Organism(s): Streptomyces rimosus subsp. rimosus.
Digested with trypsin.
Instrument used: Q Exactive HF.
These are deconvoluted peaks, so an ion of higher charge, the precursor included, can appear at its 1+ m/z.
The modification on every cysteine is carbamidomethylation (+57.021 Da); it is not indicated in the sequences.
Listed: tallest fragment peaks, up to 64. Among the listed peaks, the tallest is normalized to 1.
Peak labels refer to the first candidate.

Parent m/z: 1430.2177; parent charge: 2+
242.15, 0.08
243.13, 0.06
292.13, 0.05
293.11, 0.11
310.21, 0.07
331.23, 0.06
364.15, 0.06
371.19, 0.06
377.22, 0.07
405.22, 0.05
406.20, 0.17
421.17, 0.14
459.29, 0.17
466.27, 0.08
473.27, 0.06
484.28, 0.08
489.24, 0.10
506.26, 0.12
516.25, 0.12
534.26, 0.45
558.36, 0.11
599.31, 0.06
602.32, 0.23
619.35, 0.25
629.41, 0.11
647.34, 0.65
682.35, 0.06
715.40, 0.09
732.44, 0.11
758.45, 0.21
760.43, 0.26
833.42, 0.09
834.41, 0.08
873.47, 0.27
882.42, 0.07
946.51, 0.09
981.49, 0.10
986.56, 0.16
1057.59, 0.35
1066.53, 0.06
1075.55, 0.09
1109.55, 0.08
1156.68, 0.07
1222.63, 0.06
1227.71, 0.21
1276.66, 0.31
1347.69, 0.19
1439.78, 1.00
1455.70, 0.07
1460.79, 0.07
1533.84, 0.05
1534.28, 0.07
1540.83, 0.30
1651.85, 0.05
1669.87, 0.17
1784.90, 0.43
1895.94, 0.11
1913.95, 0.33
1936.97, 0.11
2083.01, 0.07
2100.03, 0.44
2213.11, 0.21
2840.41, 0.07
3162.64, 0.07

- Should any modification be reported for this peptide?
  None to report.

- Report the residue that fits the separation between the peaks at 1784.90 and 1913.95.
  Measured gap 129.05 versus residue mass 129.04: a match to glutamate (E).

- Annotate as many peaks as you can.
  242.15 (b3); 243.13 (internal-EL); 292.13 (internal-GAY); 293.11 (internal-YE); 331.23 (y3); 364.15 (internal-AYE); 377.22 (a4); 405.22 (b4); 406.20 (internal-YEL); 421.17 (internal-GAYE); 459.29 (y4); 506.26 (a5); 516.25 (b5-H2O); 534.26 (b5); 558.36 (y5); 619.35 (a6); 647.34 (b6); 732.44 (a7); 758.45 (y7); 760.43 (b7); 873.47 (y8); 946.51 (b8); 986.56 (y9); 1057.59 (y10); 1075.55 (b9); 1227.71 (y12); 1439.78 (y14); 1540.83 (y15); 1651.85 (y16-H2O); 1669.87 (y16); 1784.90 (y17); 1895.94 (y18-H2O); 1913.95 (y18); 2083.01 (y19-NH3); 2100.03 (y19); 2213.11 (y20)

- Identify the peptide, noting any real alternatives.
  1. LGAYELIWEDETPDAVAIDEAVQLAK, firm

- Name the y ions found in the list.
  y3, y4, y5, y7, y8, y9, y10, y12, y14, y15, y16, y17, y18, y19 and y20.